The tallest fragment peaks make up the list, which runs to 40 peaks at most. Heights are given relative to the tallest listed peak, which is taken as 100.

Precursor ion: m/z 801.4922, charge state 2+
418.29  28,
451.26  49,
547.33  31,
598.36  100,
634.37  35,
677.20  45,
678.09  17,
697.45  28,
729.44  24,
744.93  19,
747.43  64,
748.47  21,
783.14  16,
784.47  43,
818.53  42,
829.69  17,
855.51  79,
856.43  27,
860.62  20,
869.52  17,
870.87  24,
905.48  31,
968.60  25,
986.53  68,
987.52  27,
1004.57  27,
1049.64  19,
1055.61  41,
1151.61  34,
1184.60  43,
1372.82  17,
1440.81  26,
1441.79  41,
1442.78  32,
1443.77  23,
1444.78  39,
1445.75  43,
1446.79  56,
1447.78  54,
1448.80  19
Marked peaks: y(1) = 451.26; y(2) = 598.36; y(3) = 697.45; y(4) = 784.47; y(5) = 855.51; y(6) = 968.60; y(7) = 1055.61; y(8) = 1184.60; b(1) = 418.29; b(2) = 547.33; b(3) = 634.37; b(4) = 747.43; b(5) = 818.53; b(6) = 905.48; b(7) = 1004.57; b(8) = 1151.61; b(4)-H2O = 729.44; b(7)-H2O = 986.53; b(4) isotope = 748.47; y(5) isotope = 856.43; b(7)-H2O isotope = 987.52
Suggested sequence: (tmtpro)-LESIASVFK(tmtpro), probability 0.99
PTMs: a TMTpro tag on the N-terminus and a TMTpro tag on K9; Chemical formula: C62[13C]14H126N12[15N]4O20; Taxon: Homo sapiens; Measured neutral mass: 1600.970 Da

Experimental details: The sample material stems from Homo sapiens. Sample conditions: material: retina (macular punch inferior to fovea); mixed in multiplex: post-mortem interval 12 h and 18 h, 7 donors; fraction: high pH fraction 35% acetonitrile. Protein cleavage by trypsin. The mass spectrometer used was Orbitrap Eclipse, with CID as the fragmentation method. Fragment tolerance: 0.5 m/z.